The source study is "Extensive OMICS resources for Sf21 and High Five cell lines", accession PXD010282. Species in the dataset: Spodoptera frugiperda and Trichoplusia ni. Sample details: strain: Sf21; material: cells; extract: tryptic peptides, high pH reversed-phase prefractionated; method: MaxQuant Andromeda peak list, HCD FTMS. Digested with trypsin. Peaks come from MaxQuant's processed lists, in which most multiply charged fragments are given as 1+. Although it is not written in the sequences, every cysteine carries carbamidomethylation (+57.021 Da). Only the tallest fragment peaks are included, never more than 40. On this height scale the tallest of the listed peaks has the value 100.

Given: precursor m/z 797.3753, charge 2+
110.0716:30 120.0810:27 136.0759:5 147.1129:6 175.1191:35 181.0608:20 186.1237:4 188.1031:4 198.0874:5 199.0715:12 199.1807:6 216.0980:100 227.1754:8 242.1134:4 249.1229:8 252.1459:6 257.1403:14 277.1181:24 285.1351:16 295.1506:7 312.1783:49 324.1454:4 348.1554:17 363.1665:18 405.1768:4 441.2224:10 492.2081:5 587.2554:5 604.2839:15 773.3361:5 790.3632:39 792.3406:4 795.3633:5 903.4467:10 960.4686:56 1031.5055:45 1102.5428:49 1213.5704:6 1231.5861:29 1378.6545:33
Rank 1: SQFEAAGIWYEHR [high, 99%]
Modified residues: none | Molecular formula: C73H100N20O21 | Calculated mass: 1592.7372 Da | Backbone bonds with an ion: 11 of 12 | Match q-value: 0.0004 | Precursor neutral mass: 1592.736 Da
Annotation: immonium H 110.0716; immonium F 120.0810; immonium Y 136.0759; y1 175.1191; a2 188.1031; b2-H2O 198.0874; b2-NH3 199.0715; b2 216.0980; internal FE-CO 249.1229; internal FE 277.1181; y2-NH3 295.1506; y2 312.1783; internal FEA 348.1554; b3 363.1665; internal QFE 405.1768; y3 441.2224; b4 492.2081; y4-NH3 587.2554; y4 604.2839; y5-NH3 773.3361; y5 790.3632; y6 903.4467; y7 960.4686; y8 1031.5055; y9 1102.5428; y10-H2O 1213.5704; y10 1231.5861; y11 1378.6545